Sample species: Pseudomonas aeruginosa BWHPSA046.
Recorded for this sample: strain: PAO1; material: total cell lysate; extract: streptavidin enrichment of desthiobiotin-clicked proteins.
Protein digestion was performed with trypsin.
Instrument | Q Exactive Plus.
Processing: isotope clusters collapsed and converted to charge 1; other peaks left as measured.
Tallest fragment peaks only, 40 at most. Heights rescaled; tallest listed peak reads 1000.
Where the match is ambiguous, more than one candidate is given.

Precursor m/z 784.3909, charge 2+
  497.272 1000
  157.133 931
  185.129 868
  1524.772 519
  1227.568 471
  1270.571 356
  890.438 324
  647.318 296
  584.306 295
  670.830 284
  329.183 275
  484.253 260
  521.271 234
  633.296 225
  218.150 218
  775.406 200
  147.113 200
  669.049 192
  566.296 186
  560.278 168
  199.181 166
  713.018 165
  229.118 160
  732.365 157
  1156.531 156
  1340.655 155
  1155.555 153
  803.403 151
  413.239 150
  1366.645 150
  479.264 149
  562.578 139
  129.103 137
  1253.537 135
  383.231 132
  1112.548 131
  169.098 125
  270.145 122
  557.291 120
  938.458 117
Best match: unknown
Neutral mass: 1566.767 Da